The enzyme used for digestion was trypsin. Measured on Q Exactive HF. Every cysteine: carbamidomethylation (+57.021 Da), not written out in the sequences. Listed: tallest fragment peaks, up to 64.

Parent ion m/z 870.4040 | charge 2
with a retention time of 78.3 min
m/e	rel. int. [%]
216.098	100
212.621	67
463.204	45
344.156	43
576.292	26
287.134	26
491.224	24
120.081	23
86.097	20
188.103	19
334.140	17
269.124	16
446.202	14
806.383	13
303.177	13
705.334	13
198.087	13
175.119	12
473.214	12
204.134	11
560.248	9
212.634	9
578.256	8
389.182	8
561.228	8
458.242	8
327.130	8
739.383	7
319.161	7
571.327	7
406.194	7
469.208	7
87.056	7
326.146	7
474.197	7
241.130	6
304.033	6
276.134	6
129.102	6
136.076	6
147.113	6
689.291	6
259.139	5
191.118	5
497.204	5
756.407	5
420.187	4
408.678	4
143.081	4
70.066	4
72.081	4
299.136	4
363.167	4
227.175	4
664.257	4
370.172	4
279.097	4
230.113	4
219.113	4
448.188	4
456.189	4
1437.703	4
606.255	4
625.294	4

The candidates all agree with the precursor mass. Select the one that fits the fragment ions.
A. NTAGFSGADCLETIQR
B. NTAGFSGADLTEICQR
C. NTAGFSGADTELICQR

B, peptide NTAGFSGADLTEICQR. Matched b and y fragment ions: 8 for A, 12 for B and 10 for C.

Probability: 0.99
What each peak is: y1 175.119 | y2 303.177 | y3 463.204 | y4 576.292 | y5 705.334 | y6 806.383 | y11 2+ 625.294 | b2 216.098 | b3 287.134 | b4 344.156 | b5 491.224 | b6 578.256 | b2-H2O 198.087 | b3-H2O 269.124 | b4-H2O 326.146 | b4-NH3 327.130 | b5-H2O 473.214 | b5-NH3 474.197 | b6-H2O 560.248 | b6-NH3 561.228 | b8-NH3 689.291 | a1 87.056 | a2 188.103 | a3 259.139 | internal TAG 230.113 | internal AGF 276.134 | internal AGFS 363.167 | imm(L/I) 86.097 | imm(F) 120.081